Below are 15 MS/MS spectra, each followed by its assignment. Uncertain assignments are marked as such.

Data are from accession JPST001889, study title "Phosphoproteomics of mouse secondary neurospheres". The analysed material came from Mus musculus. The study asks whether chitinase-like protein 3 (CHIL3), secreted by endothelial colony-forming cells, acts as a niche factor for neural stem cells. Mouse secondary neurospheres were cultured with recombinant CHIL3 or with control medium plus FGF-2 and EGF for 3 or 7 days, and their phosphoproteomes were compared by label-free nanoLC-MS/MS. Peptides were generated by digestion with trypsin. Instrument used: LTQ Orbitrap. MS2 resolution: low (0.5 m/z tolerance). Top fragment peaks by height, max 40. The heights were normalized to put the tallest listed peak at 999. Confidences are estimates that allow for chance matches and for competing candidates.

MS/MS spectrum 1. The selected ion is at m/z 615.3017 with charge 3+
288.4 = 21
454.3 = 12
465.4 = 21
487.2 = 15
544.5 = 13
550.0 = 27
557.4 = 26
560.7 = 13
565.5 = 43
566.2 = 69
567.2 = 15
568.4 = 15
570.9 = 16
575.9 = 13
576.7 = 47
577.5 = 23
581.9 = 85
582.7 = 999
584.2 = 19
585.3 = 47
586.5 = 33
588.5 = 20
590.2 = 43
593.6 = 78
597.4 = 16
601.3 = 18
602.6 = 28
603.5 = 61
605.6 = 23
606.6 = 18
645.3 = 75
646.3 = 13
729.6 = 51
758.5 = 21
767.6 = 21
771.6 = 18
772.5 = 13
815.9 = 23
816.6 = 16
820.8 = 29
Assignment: LVDSLSQRS[+79.9663]PKPS[+79.9663]LR via the M+1 peak
Certainty: very low, 20%
Competing matches: LVDS[+79.9663]LSQRSPKPS[+79.9663]LR via the M+1 peak (very low, 15%)
Measured neutral mass: 1842.883 Da (M+1 peak)
Peak identities under the best match: 288.4 = y2 +LR; 758.5 = y12 2+; 815.9 = y13 2+ +D; 729.6 = b13-H3PO4 2+; 582.7 = precursor-H3PO4 3+

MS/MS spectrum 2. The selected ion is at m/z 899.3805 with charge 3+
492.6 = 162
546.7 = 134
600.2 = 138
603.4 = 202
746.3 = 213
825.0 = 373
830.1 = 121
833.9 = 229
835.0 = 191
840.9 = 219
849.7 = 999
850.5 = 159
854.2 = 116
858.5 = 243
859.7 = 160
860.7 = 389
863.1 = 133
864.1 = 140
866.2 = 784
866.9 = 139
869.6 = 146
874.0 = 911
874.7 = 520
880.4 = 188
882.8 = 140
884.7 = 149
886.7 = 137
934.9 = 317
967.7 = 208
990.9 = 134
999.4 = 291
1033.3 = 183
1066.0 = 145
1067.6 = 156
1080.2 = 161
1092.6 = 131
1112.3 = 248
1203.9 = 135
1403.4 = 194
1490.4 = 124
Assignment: IWEREPAPLLSAQYETLS[+79.9663]DS[+79.9663]DD via the M+1 peak
Certainty: low, 45%
Competing matches: IWEREPAPLLSAQYET[+79.9663]LSDS[+79.9663]DD via the M+1 peak (very low, 10%); IWEREPAPLLSAQYET[+79.9663]LS[+79.9663]DSDD via the M+1 peak (very low, 5%)
Measured neutral mass: 2695.120 Da (M+1 peak)
Peak identities under the best match: 1403.4 = y11; 1490.4 = y12 +S; 1092.6 = b9; 546.7 = b9 2+; 603.4 = b10 2+ +L; 746.3 = b13 2+ +SAQ; 999.4 = b17 2+; 600.2 = y5-H3PO4; 866.2 = precursor-H3PO4 3+

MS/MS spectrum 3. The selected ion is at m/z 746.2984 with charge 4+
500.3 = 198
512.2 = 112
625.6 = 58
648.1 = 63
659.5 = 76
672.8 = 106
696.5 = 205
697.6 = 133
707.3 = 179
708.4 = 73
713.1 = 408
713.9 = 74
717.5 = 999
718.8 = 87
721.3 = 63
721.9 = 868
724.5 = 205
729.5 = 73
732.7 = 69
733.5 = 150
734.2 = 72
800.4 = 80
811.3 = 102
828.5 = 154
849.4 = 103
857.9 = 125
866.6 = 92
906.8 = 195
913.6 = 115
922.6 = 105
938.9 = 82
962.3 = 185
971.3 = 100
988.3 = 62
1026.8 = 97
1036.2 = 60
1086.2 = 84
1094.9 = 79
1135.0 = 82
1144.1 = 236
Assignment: RTLEPVDTEEDS[+79.9663]DAS[+79.9663]DEDS[+79.9663]LHLLR
Certainty: moderate, 80%
Measured neutral mass: 2981.164 Da
Peak identities: 672.8 = y10 2+; 849.4 = y13 2+ +S[+79.9663]DA; 906.8 = y14 2+ +D; 971.3 = y15 2+ +E; 648.1 = y15 3+; 1036.2 = y16 2+ +E; 1086.2 = y17 2+ +T; 1144.1 = y18 2+ +D; 828.5 = y20 3+ +PV; 500.3 = b4; 696.5 = b6 +PV; 659.5 = y11-H3PO4 2+; 857.9 = y14-H3PO4 2+; 922.6 = y15-H3PO4 2+; 1094.9 = y18-H3PO4 2+; 1135.0 = y18-H2O 2+; 721.9 = precursor-H3PO4 4+

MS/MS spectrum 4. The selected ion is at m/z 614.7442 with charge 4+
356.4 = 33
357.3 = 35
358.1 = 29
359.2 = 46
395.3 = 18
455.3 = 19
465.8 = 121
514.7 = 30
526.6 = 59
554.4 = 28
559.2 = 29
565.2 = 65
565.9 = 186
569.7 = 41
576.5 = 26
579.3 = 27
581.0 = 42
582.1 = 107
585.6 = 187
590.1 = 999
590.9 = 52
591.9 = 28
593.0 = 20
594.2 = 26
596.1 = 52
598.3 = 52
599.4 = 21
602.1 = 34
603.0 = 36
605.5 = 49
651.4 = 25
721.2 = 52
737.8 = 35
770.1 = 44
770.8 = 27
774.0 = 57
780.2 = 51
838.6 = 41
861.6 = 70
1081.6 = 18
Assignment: HNQDSQHC[+57.0215]S[+79.9663]LSGDEEDELFK via the M+1 peak
Certainty: very low, 15%
Competing matches: HNQDSQHC[+57.0215]SLS[+79.9663]GDEEDELFK via the M+1 peak (very low, 10%)
Measured neutral mass: 2454.948 Da (M+1 peak)
Peak identities under the best match: 651.4 = y5; 780.2 = y6 +E; 582.1 = b5; 838.6 = b14 2+; 565.2 = b5-NH3; 590.1 = precursor-H3PO4 4+

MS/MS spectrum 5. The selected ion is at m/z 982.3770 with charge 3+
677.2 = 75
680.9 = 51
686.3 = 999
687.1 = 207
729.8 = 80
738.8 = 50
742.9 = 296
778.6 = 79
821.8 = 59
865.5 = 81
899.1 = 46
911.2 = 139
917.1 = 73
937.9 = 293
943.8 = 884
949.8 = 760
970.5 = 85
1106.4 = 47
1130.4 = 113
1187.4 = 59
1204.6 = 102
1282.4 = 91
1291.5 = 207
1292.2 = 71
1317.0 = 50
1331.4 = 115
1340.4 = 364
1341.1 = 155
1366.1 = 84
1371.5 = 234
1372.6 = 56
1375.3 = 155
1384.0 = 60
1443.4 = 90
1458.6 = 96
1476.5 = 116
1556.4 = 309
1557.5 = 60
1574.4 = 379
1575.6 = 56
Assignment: SRTLS[+79.9663]QS[+79.9663]S[+79.9663]ESGTLPSGPPGHTM[+15.9949]EVSC[+57.0215]
Certainty: very low, 10%
Competing matches: S[+79.9663]RTLS[+79.9663]QS[+79.9663]SESGTLPSGPPGHTM[+15.9949]EVSC[+57.0215] (very low, 5%); S[+79.9663]RTLSQS[+79.9663]S[+79.9663]ESGTLPSGPPGHTM[+15.9949]EVSC[+57.0215] (very low, 5%); S[+79.9663]RTLS[+79.9663]QSS[+79.9663]ESGTLPSGPPGHTM[+15.9949]EVSC[+57.0215] (very low, 5%)
Measured neutral mass: 2944.109 Da
Peak identities under the best match: 1130.4 = y10; 1187.4 = y11 +G; 1371.5 = y13 +PS; 686.3 = y13 2+; 742.9 = y14 2+ +L; 821.8 = y16 2+ +GT; 865.5 = y17 2+ +S; 680.9 = b11 2+; 1574.4 = b13 +TL; 1340.4 = b24 2+; 1384.0 = b25 2+ +S; 677.2 = y13-H2O 2+; 1443.4 = b12-H2O; 1476.5 = b13-H3PO4; 1556.4 = b13-H2O; 738.8 = b13-H3PO4 2+; 1331.4 = b24-H2O 2+; 1375.3 = b25-H2O 2+; 1282.4 = b23-NH3 2+ or b23-H2O 2+; 1291.5 = b24-H3PO4 2+ or b23 2+; 949.8 = precursor-H3PO4 3+; 1372.6 = y13 13C; 1557.5 = b13-H2O 13C; 1575.6 = b13 13C

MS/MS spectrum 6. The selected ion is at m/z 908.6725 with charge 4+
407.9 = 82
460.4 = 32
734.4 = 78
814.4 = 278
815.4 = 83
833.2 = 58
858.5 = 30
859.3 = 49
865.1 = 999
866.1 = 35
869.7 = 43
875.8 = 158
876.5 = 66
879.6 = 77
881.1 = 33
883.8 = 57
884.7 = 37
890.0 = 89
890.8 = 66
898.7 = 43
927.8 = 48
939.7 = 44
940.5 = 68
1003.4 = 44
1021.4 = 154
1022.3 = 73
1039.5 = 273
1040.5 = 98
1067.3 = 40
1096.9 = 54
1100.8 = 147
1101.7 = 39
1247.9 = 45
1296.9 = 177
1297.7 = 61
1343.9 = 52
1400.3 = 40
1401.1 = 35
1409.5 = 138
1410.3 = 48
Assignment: EKSPPDQSAVPNT[+79.9663]PPST[+79.9663]PVKLEEDLPQEPTSR via the M+1 peak
Certainty: low, 50%
Competing matches: EKSPPDQSAVPNT[+79.9663]PPS[+79.9663]TPVKLEEDLPQEPTSR via the M+1 peak (very low, 30%)
Measured neutral mass: 3630.661 Da (M+1 peak)
Peak identities under the best match: 460.4 = y4; 814.4 = y7 +PQE; 407.9 = y7 2+; 1296.9 = y22 2+; 865.1 = y22 3+; 940.5 = b9; 1039.5 = b10 +V; 1409.5 = b25 2+; 1021.4 = b10-H2O; 898.7 = b17-H3PO4 2+; 1400.3 = b25-H2O 2+; 1100.8 = y19 2+ or b20-H2O 2+; 815.4 = y7 13C; 1022.3 = b10-H2O 13C; 1040.5 = b10 13C

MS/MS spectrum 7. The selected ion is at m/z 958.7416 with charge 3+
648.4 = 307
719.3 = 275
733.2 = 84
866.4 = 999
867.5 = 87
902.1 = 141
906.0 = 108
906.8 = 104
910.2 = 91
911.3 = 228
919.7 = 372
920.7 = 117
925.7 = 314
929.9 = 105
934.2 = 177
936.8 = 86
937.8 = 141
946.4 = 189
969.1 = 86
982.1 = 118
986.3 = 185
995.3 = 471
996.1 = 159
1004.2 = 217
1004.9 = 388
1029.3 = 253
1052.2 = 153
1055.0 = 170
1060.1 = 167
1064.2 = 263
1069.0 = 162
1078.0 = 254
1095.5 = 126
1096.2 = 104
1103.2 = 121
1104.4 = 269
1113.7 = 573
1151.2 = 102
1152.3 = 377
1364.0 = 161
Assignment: SEDDSAKFDS[+79.9663]NEEDTASVFAPSFGLK via the M+1 peak
Certainty: very low, 35%
Competing matches: SEDDSAKFDSNEEDT[+79.9663]ASVFAPSFGLK via the M+1 peak (very low, 25%); S[+79.9663]EDDSAKFDSNEEDTASVFAPSFGLK via the M+1 peak (very low, 15%); SEDDS[+79.9663]AKFDSNEEDTASVFAPSFGLK via the M+1 peak (very low, 10%)
Measured neutral mass: 2873.203 Da (M+1 peak)
Peak identities under the best match: 648.4 = y6; 719.3 = y7 +A; 866.4 = y8 +F; 733.2 = b7; 995.3 = b9 +FD; 911.3 = b16 2+; 1004.2 = b18 2+ +SV; 1078.0 = b19 2+ +F; 1113.7 = b20 2+ +A; 1364.0 = b25 2+; 906.0 = b17-H3PO4 2+; 1069.0 = b19-H2O 2+; 1104.4 = b20-H2O 2+; 925.7 = precursor-H3PO4 3+; 867.5 = y8 13C; 996.1 = b9 13C

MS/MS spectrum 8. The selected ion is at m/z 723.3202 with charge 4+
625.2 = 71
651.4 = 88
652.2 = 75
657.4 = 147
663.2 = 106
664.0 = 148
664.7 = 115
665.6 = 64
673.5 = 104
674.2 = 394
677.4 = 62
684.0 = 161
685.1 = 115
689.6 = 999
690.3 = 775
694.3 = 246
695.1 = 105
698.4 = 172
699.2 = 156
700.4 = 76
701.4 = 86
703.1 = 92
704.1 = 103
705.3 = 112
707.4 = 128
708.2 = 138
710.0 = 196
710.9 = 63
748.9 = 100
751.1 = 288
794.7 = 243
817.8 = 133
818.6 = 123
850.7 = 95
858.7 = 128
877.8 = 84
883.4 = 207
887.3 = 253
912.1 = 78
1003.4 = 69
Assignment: SS[+79.9663]PHSTYYIGQSSSGGSIHSNLEQER via the M+2 peak
Certainty: low, 50%
Competing matches: S[+79.9663]SPHSTYYIGQSSSGGSIHSNLEQER via the M+2 peak (very low, 10%); SSPHS[+79.9663]TYYIGQSSSGGSIHSNLEQER via the M+2 peak (very low, 10%); SSPHST[+79.9663]YYIGQSSSGGSIHSNLEQER via the M+2 peak (very low, 5%)
Measured neutral mass: 2889.252 Da (M+2 peak)
Peak identities under the best match: 674.2 = y5; 707.4 = y13 2+; 751.1 = y14 2+ +S; 858.7 = y16 2+ +QS; 677.4 = b6; 1003.4 = b8 +YY; 651.4 = b11 2+ +IGQ; 689.6 = b13-H3PO4 2+

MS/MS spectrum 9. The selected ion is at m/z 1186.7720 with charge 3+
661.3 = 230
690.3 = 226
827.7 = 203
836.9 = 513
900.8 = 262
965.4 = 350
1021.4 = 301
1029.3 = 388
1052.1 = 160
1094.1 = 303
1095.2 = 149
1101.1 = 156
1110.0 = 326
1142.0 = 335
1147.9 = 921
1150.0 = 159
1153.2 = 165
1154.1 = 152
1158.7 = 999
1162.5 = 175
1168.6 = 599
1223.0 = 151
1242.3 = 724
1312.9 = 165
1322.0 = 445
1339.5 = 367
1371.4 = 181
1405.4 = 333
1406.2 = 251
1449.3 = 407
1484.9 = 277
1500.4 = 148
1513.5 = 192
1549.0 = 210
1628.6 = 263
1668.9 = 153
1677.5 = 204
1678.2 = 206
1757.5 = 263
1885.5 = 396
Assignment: EGGGDSSASS[+79.9663]PTEEEQEQGEM[+15.9949]SAC[+57.0215]SDEGTAQEGK via the M+1 peak
Certainty: moderate, 70%
Competing matches: EGGGDSSAS[+79.9663]SPTEEEQEQGEM[+15.9949]SAC[+57.0215]SDEGTAQEGK via the M+1 peak (very low, 10%)
Measured neutral mass: 3557.294 Da (M+1 peak)
Peak identities under the best match: 690.3 = y7; 1021.4 = y10 +SDE; 1339.5 = y13 +SAC[+57.0215]; 836.9 = y16 2+ +GEM[+15.9949]; 900.8 = y17 2+ +Q; 965.4 = y18 2+ +E; 1029.3 = y19 2+ +Q; 1094.1 = y20 2+ +E; 1158.7 = y21 2+ +E; 1223.0 = y22 2+ +E; 1322.0 = y24 2+ +PT; 1405.4 = y25 2+ +S[+79.9663]; 1449.3 = y26 2+ +S; 1484.9 = y27 2+ +A; 661.3 = b8; 1242.3 = b13; 1371.4 = b14 +E; 1500.4 = b15 +E; 1757.5 = b17 +QE; 1885.5 = b18 +Q; 1110.0 = b21 2+ +GEM[+15.9949]; 1153.2 = b22 2+ +S; 1513.5 = b29 2+; 1549.0 = b30 2+ +A; 1101.1 = b21-H2O 2+; 1312.9 = b25 2+ or y24-H2O 2+; 1628.6 = b16 or b32-H3PO4 2+

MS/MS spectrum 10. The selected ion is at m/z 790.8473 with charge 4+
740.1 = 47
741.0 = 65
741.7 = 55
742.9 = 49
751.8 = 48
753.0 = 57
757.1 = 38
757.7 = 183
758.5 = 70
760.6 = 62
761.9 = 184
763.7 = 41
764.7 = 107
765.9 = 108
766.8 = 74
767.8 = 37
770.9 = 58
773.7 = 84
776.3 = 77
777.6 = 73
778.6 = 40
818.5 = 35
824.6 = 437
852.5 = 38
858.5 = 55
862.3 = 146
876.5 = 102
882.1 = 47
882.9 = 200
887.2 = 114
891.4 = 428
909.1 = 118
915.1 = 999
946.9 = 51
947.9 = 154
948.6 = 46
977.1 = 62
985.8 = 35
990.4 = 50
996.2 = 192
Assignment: not identified
Measured neutral mass: 3159.360 Da

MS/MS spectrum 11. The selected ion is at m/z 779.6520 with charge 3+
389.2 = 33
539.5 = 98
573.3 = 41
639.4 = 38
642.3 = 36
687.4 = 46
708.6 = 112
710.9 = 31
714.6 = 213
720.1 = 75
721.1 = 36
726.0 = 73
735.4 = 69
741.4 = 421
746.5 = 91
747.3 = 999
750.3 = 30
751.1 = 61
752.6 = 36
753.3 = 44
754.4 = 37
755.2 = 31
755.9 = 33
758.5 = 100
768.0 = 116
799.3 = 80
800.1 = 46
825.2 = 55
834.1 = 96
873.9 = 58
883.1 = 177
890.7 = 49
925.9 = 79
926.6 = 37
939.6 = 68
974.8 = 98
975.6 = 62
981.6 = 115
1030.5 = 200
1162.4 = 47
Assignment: M[+15.9949]LQAIS[+79.9663]PKQS[+79.9663]PSSS[+79.9663]PTHER
Certainty: low, 45%
Competing matches: M[+15.9949]LQAIS[+79.9663]PKQS[+79.9663]PSS[+79.9663]SPTHER (very low, 15%); M[+15.9949]LQAIS[+79.9663]PKQS[+79.9663]PS[+79.9663]SSPTHER (very low, 15%); M[+15.9949]LQAIS[+79.9663]PKQSPSS[+79.9663]S[+79.9663]PTHER (very low, 5%)
Measured neutral mass: 2335.934 Da
Peak identities under the best match: 639.4 = y5; 539.5 = y9 2+; 799.3 = y13 2+; 883.1 = y14 2+ +S[+79.9663]; 939.6 = y15 2+ +I; 974.8 = y16 2+ +A; 389.2 = b3 +M[+15.9949]LQ; 573.3 = b5 +AI; 750.3 = y13-H3PO4 2+; 834.1 = y14-H3PO4 2+; 890.7 = y15-H3PO4 2+; 925.9 = y16-H3PO4 2+; 642.3 = b6-H3PO4; 1162.4 = b10-H3PO4; 714.6 = b12-NH3 2+; 747.3 = precursor-H3PO4 3+

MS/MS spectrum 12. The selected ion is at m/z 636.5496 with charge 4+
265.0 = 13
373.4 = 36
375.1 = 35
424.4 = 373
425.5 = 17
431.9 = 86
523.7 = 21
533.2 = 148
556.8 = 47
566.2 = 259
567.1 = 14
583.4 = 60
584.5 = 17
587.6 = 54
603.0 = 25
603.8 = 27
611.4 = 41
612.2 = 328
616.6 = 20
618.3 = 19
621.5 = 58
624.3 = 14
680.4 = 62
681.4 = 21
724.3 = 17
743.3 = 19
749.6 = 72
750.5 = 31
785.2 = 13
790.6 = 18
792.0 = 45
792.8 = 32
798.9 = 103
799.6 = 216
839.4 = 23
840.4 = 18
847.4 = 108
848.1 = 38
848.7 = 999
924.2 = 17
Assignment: C[+57.0215]GSM[+15.9949]VPAQLQS[+79.9663]TYTLKGFSVGSK via the M+1 peak
Certainty: very low, 15%
Competing matches: C[+57.0215]GSM[+15.9949]VPAQLQSTYT[+79.9663]LKGFSVGSK via the M+1 peak (very low, 10%); C[+57.0215]GSM[+15.9949]VPAQLQST[+79.9663]YTLKGFSVGSK via the M+1 peak (very low, 5%); C[+57.0215]GSM[+15.9949]VPAQLQSTY[+79.9663]TLKGFSVGSK via the M+1 peak (very low, 5%)
Measured neutral mass: 2542.169 Da (M+1 peak)
Peak identities under the best match: 792.0 = y14 2+; 848.7 = y15 2+ +L; 566.2 = y15 3+; 847.4 = b8; 799.6 = y15-H3PO4 2+; 839.4 = y15-H2O 2+; 533.2 = b5-H2O; 612.2 = precursor-H3PO4 4+

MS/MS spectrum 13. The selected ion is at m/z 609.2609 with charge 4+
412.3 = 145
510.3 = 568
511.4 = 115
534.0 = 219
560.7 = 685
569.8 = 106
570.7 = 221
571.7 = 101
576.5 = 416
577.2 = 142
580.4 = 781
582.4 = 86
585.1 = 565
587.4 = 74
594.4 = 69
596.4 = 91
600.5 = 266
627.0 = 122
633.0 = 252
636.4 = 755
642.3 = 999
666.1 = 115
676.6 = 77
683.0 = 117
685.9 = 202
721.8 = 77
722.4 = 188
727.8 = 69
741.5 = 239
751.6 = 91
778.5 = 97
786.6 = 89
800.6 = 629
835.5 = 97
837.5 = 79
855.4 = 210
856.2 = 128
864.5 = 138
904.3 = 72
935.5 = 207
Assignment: VDHGAEIITQSPS[+79.9663]RS[+79.9663]SVAS[+79.9663]PR
Certainty: very low, 30%
Competing matches: VDHGAEIITQSPSRS[+79.9663]S[+79.9663]VAS[+79.9663]PR (very low, 20%); VDHGAEIITQSPS[+79.9663]RSS[+79.9663]VAS[+79.9663]PR (very low, 20%); VDHGAEIITQS[+79.9663]PSRS[+79.9663]SVAS[+79.9663]PR (very low, 10%)
Measured neutral mass: 2433.014 Da
Peak identities under the best match: 510.3 = y4; 642.3 = y10 2+; 685.9 = y11 2+ +S; 800.6 = y13 2+ +TQ; 534.0 = y13 3+; 722.4 = b7; 835.5 = b8 +I; 576.5 = b11 2+ +TQS; 786.6 = b14 2+ +PS[+79.9663]R; 580.4 = b15 3+ +S[+79.9663]; 666.1 = b18 3+ +SVA; 412.3 = y4-H3PO4; 751.6 = y13-H3PO4 2+; 864.5 = b16-H3PO4 2+ or y15-H3PO4 2+; 585.1 = precursor-H3PO4 4+; 511.4 = y4 13C

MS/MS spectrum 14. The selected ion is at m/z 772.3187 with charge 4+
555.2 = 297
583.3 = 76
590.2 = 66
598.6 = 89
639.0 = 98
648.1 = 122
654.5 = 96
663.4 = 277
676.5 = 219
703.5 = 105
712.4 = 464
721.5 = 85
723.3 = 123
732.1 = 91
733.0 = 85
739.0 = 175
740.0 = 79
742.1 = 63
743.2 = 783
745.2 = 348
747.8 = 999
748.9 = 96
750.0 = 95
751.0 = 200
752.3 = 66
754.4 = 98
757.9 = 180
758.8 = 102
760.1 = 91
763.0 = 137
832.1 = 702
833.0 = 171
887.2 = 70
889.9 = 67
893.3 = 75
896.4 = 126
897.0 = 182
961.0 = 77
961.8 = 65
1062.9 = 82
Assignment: KPENPSES[+79.9663]DTEEPTIC[+57.0215]GPTQDDFHM[+15.9949]K via the M+1 peak
Certainty: very low, 35%
Competing matches: KPENPS[+79.9663]ESDTEEPTIC[+57.0215]GPTQDDFHM[+15.9949]K via the M+1 peak (very low, 20%); KPENPSESDT[+79.9663]EEPTIC[+57.0215]GPTQDDFHM[+15.9949]K via the M+1 peak (very low, 5%)
Measured neutral mass: 3085.246 Da (M+1 peak)
Peak identities under the best match: 676.5 = y11 2+; 832.1 = y14 2+ +PTI; 555.2 = y14 3+; 896.4 = y15 2+ +E; 961.0 = y16 2+ +E; 583.3 = b10 2+; 663.4 = b12-H3PO4 2+; 754.4 = a7; 747.8 = precursor-H3PO4 4+

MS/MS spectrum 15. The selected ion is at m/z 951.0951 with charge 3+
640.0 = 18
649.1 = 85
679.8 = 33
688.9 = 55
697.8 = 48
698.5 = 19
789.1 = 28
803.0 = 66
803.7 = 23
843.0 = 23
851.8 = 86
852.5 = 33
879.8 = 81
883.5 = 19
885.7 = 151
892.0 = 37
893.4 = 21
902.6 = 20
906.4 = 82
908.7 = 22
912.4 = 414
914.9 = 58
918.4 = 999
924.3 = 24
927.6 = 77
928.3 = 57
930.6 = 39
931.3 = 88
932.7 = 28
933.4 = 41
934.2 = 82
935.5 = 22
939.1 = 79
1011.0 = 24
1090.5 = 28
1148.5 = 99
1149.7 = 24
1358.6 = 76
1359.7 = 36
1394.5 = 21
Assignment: LREQGTES[+79.9663]RSST[+79.9663]PLPTVSSSAENTR via the M+1 peak
Certainty: very low, 15%
Competing matches: LREQGTES[+79.9663]RS[+79.9663]STPLPTVSSSAENTR via the M+1 peak (very low, 10%); LREQGTES[+79.9663]RSS[+79.9663]TPLPTVSSSAENTR via the M+1 peak (very low, 10%); LREQGT[+79.9663]ESRSST[+79.9663]PLPTVSSSAENTR via the M+1 peak (very low, 5%)
Measured neutral mass: 2850.263 Da (M+1 peak)
Peak identities under the best match: 1148.5 = y11; 1358.6 = y13 +PL; 933.4 = y9-NH3; 883.5 = b8-H3PO4; 1394.5 = b12-H3PO4; 697.8 = b12-H3PO4 2+; 803.0 = b14-H3PO4 2+; 851.8 = b14 2+ or b15-H3PO4 2+; 918.4 = precursor-H3PO4 3+; 1359.7 = y13 13C